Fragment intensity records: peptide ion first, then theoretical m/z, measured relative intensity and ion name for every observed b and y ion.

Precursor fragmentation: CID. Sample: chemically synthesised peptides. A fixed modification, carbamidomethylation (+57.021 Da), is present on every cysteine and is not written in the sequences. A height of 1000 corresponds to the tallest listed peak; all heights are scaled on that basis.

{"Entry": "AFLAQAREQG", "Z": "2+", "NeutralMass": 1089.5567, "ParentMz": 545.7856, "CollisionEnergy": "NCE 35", "peak_mz": [508.270, 759.374, 688.337, 560.279, 332.197, 489.242, 531.293, 403.234, 436.733, 872.458, 510.267, 887.473, 219.113, 602.330, 758.431, 333.140, 444.240, 344.672, 204.098, 380.191], "intensity": [1000, 240, 200, 160, 150, 150, 130, 120, 120, 110, 100, 90, 80, 80, 80, 60, 50, 20, 10, 10], "ann": ["b9++", "y7", "y6", "y5", "b3", "y4", "b5", "b4", "y8++", "y8", "y9++", "b8", "b2", "b6", "b7", "y3", "b8++", "y6++", "y2", "y7++"]}

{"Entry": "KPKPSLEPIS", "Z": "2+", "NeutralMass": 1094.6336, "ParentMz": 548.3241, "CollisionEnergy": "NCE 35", "peak_mz": [495.803, 780.461, 439.261, 316.187, 870.493, 226.155, 651.419, 484.277, 742.398, 967.546, 354.250, 451.303, 390.734, 445.229], "intensity": [1000, 390, 220, 180, 80, 70, 60, 40, 40, 40, 30, 20, 10, 10], "ann": ["b9++", "b7", "b8++", "y3", "y8", "b2", "b6", "y9++", "y7", "y9", "b3", "b4", "b7++", "y4"]}

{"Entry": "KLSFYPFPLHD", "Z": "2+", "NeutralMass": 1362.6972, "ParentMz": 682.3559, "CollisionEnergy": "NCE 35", "peak_mz": [615.837, 725.362, 1093.608, 481.241, 883.471, 639.350, 1122.526, 888.425, 271.104, 1235.609, 1035.493, 628.309, 476.287, 242.186, 618.308, 736.403, 980.524, 384.188, 329.218, 490.766, 561.766, 518.250, 547.308, 320.179, 442.239, 444.716], "intensity": [1000, 870, 780, 510, 510, 490, 470, 380, 300, 240, 140, 110, 100, 80, 70, 60, 50, 40, 30, 30, 30, 20, 20, 10, 10, 10], "ann": ["b10++", "y6", "b9", "y4", "b7", "b5", "y9", "y7", "y2", "y10", "y8", "y5", "b4", "b2", "y10++", "b6", "b8", "y3", "b3", "b8++", "y9++", "y8++", "b9++", "b5++", "b7++", "y7++"]}

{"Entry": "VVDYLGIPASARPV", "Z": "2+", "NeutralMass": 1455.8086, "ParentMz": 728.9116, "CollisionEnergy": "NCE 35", "peak_mz": [697.399, 760.424, 867.505, 590.318, 629.843, 647.340, 1242.684, 810.483, 490.798, 980.589, 371.240, 1086.583, 442.277, 529.309, 670.372, 679.377, 314.171, 572.330, 600.346, 621.846, 928.514, 215.139, 477.234, 1015.546, 1258.679], "intensity": [1000, 540, 260, 110, 110, 90, 70, 60, 50, 50, 40, 40, 30, 30, 30, 30, 20, 20, 20, 20, 20, 10, 10, 10, 10], "ann": ["y7", "b7", "y9", "b5", "y12++", "b6", "b12", "y8", "y10++", "y10", "y3", "b11", "y4", "y5", "b13++", "y13++", "b3", "y11++", "y6", "b12++", "b9", "y2", "b4", "b10", "y12"]}

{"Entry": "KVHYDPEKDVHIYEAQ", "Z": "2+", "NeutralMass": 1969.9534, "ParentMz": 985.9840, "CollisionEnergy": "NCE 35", "peak_mz": [912.949, 1328.648, 877.431, 643.320, 812.910, 1461.749, 872.402, 1112.537, 731.378, 859.431, 1211.605, 1348.664, 760.362, 921.936, 510.219, 1443.675, 869.415, 1606.738, 347.156, 528.293, 1102.553, 365.230, 499.259, 623.304, 674.836, 803.873, 974.458, 997.510, 722.341, 1624.812], "intensity": [1000, 490, 460, 370, 250, 230, 160, 150, 130, 120, 110, 100, 90, 80, 70, 70, 50, 40, 30, 30, 30, 20, 20, 20, 20, 20, 20, 20, 10, 10], "ann": ["b15++", "y11", "b14++", "b5", "b13++", "b12", "y14++", "b9", "b12++", "y7", "b10", "b11", "y6", "y15++", "y4", "y12", "b7", "y13", "y3", "b4", "y9", "b3", "b8++", "y5", "b11++", "y13++", "y8", "b8", "y12++", "b13"]}

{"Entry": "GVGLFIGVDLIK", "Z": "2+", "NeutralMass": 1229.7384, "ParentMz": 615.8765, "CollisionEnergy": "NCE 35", "peak_mz": [644.377, 587.355, 904.550, 757.482, 474.271, 488.308, 1074.656, 327.203, 1084.640, 743.445, 537.832, 452.779, 373.281, 858.472, 214.119, 971.556, 509.321, 260.197, 1017.634], "intensity": [1000, 850, 800, 550, 290, 230, 230, 170, 170, 140, 120, 90, 80, 80, 70, 60, 40, 30, 20], "ann": ["b7", "b6", "y8", "y7", "b5", "y4", "y10", "b4", "b11", "b8", "y10++", "y8++", "y3", "b9", "b3", "b10", "y9++", "y2", "y9"]}

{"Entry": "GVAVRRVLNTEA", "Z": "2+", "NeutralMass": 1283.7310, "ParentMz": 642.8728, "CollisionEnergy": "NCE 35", "peak_mz": [598.349, 614.362, 529.309, 483.304, 533.828, 802.442, 434.188, 564.828, 426.282, 320.145, 327.203, 228.134, 547.272, 738.473, 1057.611, 369.740, 479.775, 851.557, 958.543, 1128.648], "intensity": [1000, 760, 320, 230, 200, 170, 110, 100, 90, 70, 70, 50, 50, 40, 40, 30, 30, 30, 30, 20], "ann": ["b11++", "y11++", "y9++", "b5", "b10++", "y7", "y4", "y10++", "b8++", "y3", "b4", "b3", "y5", "b7", "y9", "b7++", "y8++", "b8", "y8", "y10"]}

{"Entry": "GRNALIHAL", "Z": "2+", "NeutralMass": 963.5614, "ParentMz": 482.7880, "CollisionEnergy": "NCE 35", "peak_mz": [381.722, 417.241, 625.378, 454.277, 340.198, 512.294, 762.437, 453.282, 203.139, 399.210, 907.547], "intensity": [1000, 970, 450, 350, 180, 100, 80, 50, 40, 20, 20], "ann": ["b7++", "b8++", "b6", "y8++", "y3", "b5", "b7", "y4", "y2", "b4", "y8"]}

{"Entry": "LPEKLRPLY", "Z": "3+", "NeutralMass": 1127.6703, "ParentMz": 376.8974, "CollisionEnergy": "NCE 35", "peak_mz": [508.300, 474.305, 182.081, 459.774, 369.237, 417.763, 211.144, 295.165, 331.205, 392.218, 395.253, 468.282], "intensity": [1000, 270, 100, 90, 60, 30, 20, 20, 10, 10, 10, 10], "ann": ["y8++", "b8++", "y1", "y7++", "b6++", "b7++", "b2", "y2", "y5++", "y3", "y6++", "b4"]}

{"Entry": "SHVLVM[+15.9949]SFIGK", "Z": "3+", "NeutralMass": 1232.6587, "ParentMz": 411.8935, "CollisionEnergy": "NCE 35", "peak_mz": [342.181, 551.319, 437.251, 536.319, 349.681, 317.218, 698.354, 268.663, 385.697, 399.215, 464.287, 204.134, 324.167, 459.231, 225.098, 147.113, 683.354, 276.163, 515.773, 232.647, 505.291, 544.284, 219.129, 455.757, 770.387, 573.821], "intensity": [1000, 816, 592, 526, 368, 316, 224, 197, 145, 145, 145, 118, 118, 118, 92, 79, 79, 66, 66, 53, 53, 53, 39, 39, 26, 13], "ann": ["b6++", "y5", "b4", "b5", "y6++", "y3", "y6", "b5++", "b7++", "y7++", "y4", "y2", "b3", "b8++", "b2", "y1", "b6", "y5++", "b9++", "y4++", "y9++", "b10++", "b4++", "y8++", "b7", "y10++"]}

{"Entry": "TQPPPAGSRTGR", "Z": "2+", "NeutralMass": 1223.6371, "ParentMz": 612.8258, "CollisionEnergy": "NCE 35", "peak_mz": [498.273, 489.289, 995.538, 449.746, 898.485, 801.433, 230.114, 401.220, 576.321, 592.309], "intensity": [1000, 130, 90, 70, 60, 30, 20, 20, 10, 10], "ann": ["y10++", "y4", "y10", "y9++", "y9", "y8", "b2", "y8++", "y5", "b6"]}